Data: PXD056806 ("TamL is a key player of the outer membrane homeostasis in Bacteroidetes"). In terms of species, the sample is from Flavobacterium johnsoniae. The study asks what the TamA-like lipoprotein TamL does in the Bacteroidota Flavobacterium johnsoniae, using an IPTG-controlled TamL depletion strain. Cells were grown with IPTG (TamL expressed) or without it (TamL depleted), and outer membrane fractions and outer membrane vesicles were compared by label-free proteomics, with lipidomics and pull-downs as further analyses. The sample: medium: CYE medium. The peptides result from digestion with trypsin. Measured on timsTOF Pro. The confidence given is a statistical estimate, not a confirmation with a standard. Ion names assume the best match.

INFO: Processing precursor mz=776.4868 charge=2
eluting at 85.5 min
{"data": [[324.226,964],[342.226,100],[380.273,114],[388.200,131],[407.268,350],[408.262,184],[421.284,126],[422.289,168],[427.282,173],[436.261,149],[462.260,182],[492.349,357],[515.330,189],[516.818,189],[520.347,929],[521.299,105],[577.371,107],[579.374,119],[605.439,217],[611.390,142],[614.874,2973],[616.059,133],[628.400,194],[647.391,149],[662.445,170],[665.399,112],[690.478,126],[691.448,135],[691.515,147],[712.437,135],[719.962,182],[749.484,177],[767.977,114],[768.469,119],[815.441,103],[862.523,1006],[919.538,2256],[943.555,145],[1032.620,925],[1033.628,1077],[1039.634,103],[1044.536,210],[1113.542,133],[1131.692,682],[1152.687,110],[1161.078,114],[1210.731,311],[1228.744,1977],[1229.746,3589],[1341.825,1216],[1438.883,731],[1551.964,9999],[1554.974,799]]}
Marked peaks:
515.330	y4
862.523	y7 +SFI
919.538	y8 +G
1032.620	y9 +I
516.818	y9 2+
1131.692	y10 +V
1228.744	y11 +P
614.874	y11 2+
1341.825	y12 +L
1438.883	y13 +P
324.226	b3 +IPL
421.284	b4 +P
520.347	b5 +V
611.390	y5-NH3
1210.731	y11-H2O
767.977	parent-NH3 2+
1551.964	parent
407.268	internal PLPV
577.371	internal PLPVIG
1033.628	y9 isotope
Top hit: IPLPVIGSFINLLR, probability 99%
Elemental formula: C75H126N18O17 | Theoretical neutral mass: 1550.9548 Da | Matched intensity: 74% | Backbone bonds with an ion: 8 of 13 | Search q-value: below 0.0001